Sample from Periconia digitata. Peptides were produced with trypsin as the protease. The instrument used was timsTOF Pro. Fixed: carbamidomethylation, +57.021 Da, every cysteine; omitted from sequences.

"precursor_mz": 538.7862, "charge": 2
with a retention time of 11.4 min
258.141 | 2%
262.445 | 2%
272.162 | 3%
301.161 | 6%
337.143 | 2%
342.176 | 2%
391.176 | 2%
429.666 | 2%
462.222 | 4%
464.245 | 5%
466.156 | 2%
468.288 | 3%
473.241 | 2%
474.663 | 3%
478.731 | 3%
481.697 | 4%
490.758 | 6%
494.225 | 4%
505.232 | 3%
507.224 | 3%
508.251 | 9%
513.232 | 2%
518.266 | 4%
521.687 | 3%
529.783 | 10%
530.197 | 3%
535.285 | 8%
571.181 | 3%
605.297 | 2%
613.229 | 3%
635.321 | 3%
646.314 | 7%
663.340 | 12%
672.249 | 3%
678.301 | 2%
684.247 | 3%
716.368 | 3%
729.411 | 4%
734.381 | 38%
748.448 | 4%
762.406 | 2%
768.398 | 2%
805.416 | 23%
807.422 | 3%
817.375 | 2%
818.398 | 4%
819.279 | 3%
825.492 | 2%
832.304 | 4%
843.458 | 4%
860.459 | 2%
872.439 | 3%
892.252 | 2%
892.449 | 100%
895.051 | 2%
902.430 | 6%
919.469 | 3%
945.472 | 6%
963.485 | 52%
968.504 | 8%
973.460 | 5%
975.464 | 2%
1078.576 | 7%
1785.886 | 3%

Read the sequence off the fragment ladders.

The precursor at m/z 538.7862, charge 2+, has a neutral mass of 1075.558 Da.

y series, C-terminal end first, starting from the mass of water plus a proton (19.018):
y ion 464.245: +445.227 = an unassigned stretch
y ion 535.285: +71.040 = A
y ion 663.340: +128.055 = Q
y ion 734.381: +71.041 = A
y ion 805.416: +71.035 = A
y ion 892.449: +87.033 = S
y ion 963.485: +71.036 = A
Spacing between the final y ion and MH+: 113.08 = L/I

Sequence with mass gaps: LASAAQA[445.227 Da]. L is written for L/I.

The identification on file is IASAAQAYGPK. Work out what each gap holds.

- YGPK: calculated 445.233, observed 445.227
Whole peptide: calculated 1075.566 Da, measured 1075.558.

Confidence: high, 99%
Ions assigned: b3 (272.16), int(AAQA) (342.18), y4 (464.25), y10-18^2 (473.24), precursor-18^2 (529.78), y5 (535.29), y6-17 (646.31), y6 (663.34), y7 (734.38), y8 (805.42), y9 (892.45), y10-18 (945.47), y10 (963.49)